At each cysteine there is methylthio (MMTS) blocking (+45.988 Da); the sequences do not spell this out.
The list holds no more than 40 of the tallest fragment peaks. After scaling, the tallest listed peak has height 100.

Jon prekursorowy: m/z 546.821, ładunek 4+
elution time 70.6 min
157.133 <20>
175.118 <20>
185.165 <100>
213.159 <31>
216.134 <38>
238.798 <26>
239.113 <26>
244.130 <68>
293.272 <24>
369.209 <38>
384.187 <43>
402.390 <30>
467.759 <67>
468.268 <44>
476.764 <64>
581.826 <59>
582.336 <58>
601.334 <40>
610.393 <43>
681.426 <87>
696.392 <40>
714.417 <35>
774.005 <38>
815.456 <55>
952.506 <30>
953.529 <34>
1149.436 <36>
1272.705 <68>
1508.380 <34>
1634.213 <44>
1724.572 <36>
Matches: {"ALKPTLGLIDPLHTLSLPER": "90%"}
Intensity explained: 45%
Bonds covered: 7 of 19
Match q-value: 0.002
Organism: Diaphorina citri
Measured neutral mass: 2183.255 Da
Ion assignments: 157.133 is a2, 175.118 is y1, 239.113 is HT internal, 369.209 is PTLG internal, 384.187 is y3-NH3, 467.759 is y8-H2O++, 476.764 is y8++, 581.826 is y10++, 601.334 is y5, 681.426 is b7, 696.392 is y6-H2O, 714.417 is y6, 815.456 is y7, 952.506 is y8

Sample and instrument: Sample: Diaphorina citri. Peptides were generated by digestion with trypsin. Instrument = Q Exactive.